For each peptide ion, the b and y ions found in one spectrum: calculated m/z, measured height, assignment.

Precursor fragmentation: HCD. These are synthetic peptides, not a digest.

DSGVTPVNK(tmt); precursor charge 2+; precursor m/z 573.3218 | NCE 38
(203.066 3) b2
(260.088 19) b3
(343.724 26) y4^2
(359.156 10) b4
(376.276 23) y1
(394.247 10) y5^2
(460.204 8) b5
(490.319 52) y2
(589.387 18) y3
(686.440 100) y4
(787.488 24) y5

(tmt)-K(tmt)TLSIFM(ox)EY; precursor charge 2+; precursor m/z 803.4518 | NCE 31
(182.081 4) y1
(311.124 4) y2
(444.800 37) b4^2
(458.159 11) y3
(501.342 59) b5^2
(574.876 100) b6^2
(587.428 12) b1
(605.228 7) y4
(648.393 54) b7^2
(688.476 7) b2
(712.915 58) b8^2
(801.560 16) b3
(888.592 37) b4
(1001.676 37) b5
(1148.744 30) b6
(1295.780 5) b7

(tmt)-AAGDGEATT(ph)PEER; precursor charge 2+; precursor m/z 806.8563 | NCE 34
(175.119 19) y1
(301.207 16) b1
(304.162 28) y2
(372.244 9) b2
(429.266 2) b3
(530.257 100) y4
(544.293 45) b4
(601.314 4) b5
(730.357 21) b6
(801.394 12) b7
(902.442 5) b8
(1069.420 5) y9

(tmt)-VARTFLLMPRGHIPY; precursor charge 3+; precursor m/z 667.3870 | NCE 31
(182.081 5) y1
(278.692 6) b3^2
(279.134 100) y2
(329.239 2) b1
(392.218 3) y3
(402.750 2) b5^2
(459.292 2) b6^2
(515.834 4) b7^2
(581.354 5) b8^2
(707.931 4) b10^2
(736.442 2) b11^2
(804.493 3) b5
(804.972 17) b12^2
(836.461 2) y14^2
(861.514 25) b13^2
(970.493 2) y8
(1083.577 2) y9
(1161.702 1) b8